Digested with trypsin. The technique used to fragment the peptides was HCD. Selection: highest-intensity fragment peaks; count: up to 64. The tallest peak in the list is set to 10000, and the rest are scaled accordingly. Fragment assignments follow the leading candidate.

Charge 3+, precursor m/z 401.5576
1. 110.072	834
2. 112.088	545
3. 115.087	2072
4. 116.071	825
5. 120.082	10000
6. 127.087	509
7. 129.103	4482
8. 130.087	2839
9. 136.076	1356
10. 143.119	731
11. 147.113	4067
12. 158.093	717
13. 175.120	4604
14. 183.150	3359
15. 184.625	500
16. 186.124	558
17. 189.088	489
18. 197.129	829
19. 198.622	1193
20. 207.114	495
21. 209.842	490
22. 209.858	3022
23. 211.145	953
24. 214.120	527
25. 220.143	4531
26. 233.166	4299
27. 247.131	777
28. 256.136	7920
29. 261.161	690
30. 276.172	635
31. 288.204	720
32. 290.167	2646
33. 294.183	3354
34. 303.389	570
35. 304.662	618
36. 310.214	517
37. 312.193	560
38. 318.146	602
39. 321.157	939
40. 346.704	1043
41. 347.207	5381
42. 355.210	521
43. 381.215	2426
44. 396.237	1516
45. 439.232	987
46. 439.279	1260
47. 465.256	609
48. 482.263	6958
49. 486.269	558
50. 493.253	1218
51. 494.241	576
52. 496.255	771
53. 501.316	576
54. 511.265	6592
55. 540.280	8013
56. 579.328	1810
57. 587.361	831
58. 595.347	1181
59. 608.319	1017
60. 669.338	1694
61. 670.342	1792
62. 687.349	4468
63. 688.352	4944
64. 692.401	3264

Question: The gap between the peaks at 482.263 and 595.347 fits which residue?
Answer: Between the peaks lies a gap of 113.084, matching leucine or isoleucine (L/I), for which the residue mass is 113.084.

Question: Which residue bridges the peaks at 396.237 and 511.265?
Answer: The residue mass of aspartate (D) is 115.027, which matches the gap of 115.028.

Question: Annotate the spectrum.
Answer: 112.088 Imm-R-NH3 | 120.082 Imm-F | 129.103 y1-H2O | 130.087 y1-NH3 | 147.113 y1 | 183.150 int(PI-CO) | 189.088 int(TS) | 198.622 b3++ | 211.145 int(PI) | 247.131 b4-H2O++ | 256.136 b4++ | 276.172 y2-H2O | 294.183 y2 | 304.662 b5++ | 312.193 int(PIT) | 346.704 y6++ | 381.215 y3 | 396.237 b3 | 482.263 y4 | 493.253 b4-H2O | 494.241 b4-NH3 | 511.265 b4 | 595.347 y5 | 608.319 b5 | 692.401 y6

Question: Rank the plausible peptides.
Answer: (pyro)-QKRDPITSFK
Est. probability: 99%